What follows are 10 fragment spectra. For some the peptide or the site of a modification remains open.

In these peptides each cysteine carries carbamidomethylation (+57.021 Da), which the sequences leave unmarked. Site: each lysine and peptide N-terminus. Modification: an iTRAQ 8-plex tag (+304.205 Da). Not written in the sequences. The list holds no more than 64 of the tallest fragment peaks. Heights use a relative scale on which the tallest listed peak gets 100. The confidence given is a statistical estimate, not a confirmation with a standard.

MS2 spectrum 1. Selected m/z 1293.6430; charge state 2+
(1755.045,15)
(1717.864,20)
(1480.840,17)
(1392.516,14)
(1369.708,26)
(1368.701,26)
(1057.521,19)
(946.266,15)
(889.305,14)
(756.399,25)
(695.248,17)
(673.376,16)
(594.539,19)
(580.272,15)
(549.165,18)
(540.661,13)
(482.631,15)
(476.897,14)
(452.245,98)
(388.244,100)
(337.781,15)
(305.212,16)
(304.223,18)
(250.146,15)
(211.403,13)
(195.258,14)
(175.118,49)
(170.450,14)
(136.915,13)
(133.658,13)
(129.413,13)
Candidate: no reliable match

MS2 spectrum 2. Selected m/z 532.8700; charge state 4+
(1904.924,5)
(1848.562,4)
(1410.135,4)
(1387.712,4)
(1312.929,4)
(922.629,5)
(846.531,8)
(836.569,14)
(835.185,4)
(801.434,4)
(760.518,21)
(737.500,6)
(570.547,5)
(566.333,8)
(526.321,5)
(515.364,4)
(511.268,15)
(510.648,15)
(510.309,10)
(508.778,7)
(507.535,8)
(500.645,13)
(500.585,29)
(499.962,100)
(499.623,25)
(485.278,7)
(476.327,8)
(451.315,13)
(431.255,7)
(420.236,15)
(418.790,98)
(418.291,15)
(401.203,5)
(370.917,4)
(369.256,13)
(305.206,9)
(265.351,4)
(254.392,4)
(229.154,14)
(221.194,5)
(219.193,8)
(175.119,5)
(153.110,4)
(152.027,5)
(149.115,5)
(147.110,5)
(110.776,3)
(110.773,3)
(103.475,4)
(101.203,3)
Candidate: unidentified

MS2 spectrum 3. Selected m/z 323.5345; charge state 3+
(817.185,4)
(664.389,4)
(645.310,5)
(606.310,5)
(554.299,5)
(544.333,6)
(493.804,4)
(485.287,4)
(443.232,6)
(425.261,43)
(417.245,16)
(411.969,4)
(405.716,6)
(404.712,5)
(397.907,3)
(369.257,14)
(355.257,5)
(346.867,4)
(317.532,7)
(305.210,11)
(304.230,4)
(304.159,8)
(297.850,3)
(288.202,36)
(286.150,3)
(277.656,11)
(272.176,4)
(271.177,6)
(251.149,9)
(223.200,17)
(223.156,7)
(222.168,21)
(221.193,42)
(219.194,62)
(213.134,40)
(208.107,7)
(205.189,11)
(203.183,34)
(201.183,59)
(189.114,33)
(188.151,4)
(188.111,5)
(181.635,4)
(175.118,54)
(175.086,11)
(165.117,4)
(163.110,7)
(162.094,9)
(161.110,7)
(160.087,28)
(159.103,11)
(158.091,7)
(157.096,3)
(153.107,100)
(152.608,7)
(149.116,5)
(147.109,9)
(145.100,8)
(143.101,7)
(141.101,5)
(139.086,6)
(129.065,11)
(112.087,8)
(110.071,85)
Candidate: not identified

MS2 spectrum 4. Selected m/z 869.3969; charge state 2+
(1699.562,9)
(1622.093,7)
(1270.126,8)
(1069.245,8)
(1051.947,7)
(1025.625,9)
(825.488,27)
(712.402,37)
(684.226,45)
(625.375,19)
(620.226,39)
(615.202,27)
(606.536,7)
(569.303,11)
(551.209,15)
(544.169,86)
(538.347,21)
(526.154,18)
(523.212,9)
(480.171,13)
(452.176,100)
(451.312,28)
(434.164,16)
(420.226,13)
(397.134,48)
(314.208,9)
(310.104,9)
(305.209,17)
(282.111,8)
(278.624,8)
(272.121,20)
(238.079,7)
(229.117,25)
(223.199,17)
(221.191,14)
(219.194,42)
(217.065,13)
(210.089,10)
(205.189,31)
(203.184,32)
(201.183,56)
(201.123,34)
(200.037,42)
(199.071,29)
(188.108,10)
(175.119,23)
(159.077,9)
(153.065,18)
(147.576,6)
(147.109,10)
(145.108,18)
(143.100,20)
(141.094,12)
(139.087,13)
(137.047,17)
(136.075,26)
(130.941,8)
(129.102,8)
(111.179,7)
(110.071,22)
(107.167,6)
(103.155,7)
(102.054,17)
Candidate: S[Phospho]AS[Phospho]TNTSSSK (very weak, 20%); or S[Phospho]AST[Phospho]NTSSSK (very weak, 10%); or SAS[Phospho]T[Phospho]NTSSSK (very weak, 5%)
The fragments leave the site open.
Fragment ions, taking the likeliest candidate: y1 = 451.31; y2 = 538.35; y3 = 625.38; y4 = 712.40

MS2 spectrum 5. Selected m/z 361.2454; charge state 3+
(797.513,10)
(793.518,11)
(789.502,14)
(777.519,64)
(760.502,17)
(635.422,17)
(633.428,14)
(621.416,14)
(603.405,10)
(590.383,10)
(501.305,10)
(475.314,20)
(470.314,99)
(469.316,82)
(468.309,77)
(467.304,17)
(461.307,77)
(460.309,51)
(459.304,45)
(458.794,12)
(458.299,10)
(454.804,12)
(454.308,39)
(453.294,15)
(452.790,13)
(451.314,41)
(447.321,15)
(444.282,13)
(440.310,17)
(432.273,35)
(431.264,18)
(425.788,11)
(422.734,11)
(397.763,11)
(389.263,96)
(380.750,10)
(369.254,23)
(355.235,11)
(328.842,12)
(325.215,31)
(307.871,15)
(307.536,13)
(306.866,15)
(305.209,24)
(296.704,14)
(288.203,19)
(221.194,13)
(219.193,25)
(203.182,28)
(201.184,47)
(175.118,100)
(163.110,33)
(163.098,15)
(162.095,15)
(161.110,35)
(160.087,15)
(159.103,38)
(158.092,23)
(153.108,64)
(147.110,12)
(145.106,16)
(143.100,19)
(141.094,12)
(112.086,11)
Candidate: unknown

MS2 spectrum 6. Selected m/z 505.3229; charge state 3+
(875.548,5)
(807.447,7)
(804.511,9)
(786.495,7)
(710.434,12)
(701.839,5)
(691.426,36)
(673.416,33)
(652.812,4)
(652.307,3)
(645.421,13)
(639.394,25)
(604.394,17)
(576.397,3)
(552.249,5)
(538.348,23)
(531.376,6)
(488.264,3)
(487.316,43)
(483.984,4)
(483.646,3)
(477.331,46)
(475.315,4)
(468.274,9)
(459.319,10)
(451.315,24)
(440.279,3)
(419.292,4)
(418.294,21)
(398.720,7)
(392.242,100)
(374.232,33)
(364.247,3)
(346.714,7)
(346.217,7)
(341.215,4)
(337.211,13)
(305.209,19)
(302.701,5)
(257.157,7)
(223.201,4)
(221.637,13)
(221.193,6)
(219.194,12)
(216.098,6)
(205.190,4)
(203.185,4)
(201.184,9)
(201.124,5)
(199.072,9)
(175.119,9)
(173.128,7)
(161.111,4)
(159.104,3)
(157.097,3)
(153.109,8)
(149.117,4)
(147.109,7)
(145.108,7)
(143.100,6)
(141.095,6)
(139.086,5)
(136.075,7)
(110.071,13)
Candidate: SLVSLATSK (strong, 90%)
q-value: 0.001
Fragment ions: SL-CO internal = 173.13; SL internal = 201.12; whole tag = 305.21; y7(3+) = 337.21; y4-H2O(2+) = 346.71; a1 = 364.25; b1 = 392.24; y1 = 451.32; a2 = 477.33; b2-H2O = 487.32; y2 = 538.35; a3 = 576.40; b3 = 604.39; y3 = 639.39; b4-H2O = 673.42; b4 = 691.43; y4 = 710.43; b5-H2O = 786.50; b5 = 804.51; b6 = 875.55

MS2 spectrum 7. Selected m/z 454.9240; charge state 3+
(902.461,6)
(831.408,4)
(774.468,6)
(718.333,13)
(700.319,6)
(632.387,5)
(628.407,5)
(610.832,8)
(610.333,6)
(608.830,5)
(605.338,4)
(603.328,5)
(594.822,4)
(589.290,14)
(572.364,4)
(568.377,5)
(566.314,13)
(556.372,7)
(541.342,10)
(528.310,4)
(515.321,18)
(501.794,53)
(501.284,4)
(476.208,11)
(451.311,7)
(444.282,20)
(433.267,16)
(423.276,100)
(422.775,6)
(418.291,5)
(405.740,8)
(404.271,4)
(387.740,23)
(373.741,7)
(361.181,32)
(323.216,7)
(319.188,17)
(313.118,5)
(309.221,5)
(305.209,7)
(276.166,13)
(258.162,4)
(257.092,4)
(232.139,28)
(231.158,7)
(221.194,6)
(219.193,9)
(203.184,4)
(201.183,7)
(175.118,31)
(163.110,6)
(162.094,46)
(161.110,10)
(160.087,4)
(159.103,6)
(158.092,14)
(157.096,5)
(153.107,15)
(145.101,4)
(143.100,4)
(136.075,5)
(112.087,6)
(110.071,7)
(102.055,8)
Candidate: no reliable match

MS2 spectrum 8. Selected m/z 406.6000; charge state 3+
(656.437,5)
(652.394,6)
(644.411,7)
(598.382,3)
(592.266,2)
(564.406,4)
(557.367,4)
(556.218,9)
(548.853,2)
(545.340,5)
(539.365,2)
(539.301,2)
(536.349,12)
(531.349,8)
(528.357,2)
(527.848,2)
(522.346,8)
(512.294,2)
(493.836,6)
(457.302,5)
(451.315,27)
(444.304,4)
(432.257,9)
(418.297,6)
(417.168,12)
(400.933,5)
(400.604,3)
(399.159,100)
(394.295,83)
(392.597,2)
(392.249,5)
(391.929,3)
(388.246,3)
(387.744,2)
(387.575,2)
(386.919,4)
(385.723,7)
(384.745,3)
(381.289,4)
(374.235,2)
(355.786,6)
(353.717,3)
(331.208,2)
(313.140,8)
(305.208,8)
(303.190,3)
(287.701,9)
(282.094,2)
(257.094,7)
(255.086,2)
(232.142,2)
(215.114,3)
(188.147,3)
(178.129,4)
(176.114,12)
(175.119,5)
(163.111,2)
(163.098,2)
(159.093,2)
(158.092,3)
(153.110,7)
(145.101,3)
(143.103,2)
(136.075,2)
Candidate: LRVLTVGR (strong, 90%)
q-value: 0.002
Fragment ions: y1-NH3 = 158.09; y1 = 175.12; y2-NH3 = 215.11; y2 = 232.14; b2(2+) = 287.70; y3 = 331.21; y7-NH3(2+) = 392.25; parent-H2O(3+) = 400.60; parent-NH3(3+) = 400.93; b1 = 418.30; y4 = 432.26; b5(2+) = 444.30; b6(2+) = 493.84; b7(2+) = 522.35; y5 = 545.34; b2-NH3 = 557.37; y6 = 644.41; b3-NH3 = 656.44

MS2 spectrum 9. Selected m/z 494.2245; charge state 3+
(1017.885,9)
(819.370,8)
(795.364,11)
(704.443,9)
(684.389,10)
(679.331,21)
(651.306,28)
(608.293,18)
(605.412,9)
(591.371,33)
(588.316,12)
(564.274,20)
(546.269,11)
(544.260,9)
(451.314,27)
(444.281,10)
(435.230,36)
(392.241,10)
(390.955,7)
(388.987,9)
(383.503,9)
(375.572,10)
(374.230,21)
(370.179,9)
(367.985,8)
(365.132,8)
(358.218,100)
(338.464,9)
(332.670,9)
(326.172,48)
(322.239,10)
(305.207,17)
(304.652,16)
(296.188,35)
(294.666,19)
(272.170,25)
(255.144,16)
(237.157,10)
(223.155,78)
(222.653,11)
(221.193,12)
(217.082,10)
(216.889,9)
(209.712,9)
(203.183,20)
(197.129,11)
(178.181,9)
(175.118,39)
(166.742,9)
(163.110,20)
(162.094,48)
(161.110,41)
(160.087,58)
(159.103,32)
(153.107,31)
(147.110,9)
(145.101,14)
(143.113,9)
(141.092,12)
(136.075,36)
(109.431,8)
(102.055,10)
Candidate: S[Phospho]VDGSSEYPR (strong, 90%)
Fragment ions: immonium E = 102.06; immonium Y = 136.08; y1 = 175.12; y2-NH3 = 255.14; y2 = 272.17; y3 = 435.23; y4-H2O = 546.27; y4 = 564.27; y5 = 651.31; y7 = 795.36

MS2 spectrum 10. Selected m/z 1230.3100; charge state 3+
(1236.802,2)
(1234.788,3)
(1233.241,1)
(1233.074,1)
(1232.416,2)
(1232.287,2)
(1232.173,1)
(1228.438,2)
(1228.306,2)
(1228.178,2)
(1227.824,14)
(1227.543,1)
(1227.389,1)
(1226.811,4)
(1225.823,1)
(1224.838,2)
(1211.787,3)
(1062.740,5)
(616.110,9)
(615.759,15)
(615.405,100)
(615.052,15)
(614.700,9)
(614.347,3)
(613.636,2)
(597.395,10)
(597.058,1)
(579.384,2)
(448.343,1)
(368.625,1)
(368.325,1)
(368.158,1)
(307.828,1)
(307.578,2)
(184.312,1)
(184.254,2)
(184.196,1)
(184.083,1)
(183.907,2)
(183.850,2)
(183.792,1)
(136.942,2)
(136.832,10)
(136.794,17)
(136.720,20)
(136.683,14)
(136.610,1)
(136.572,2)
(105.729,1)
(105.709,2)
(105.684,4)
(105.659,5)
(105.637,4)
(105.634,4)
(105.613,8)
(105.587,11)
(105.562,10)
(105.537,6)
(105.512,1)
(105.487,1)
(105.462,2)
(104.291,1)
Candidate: none found

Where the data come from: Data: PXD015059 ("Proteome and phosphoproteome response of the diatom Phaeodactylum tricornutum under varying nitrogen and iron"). The sample is from Phaeodactylum tricornutum. Enzyme: trypsin. MS/MS acquired on LTQ Orbitrap Velos.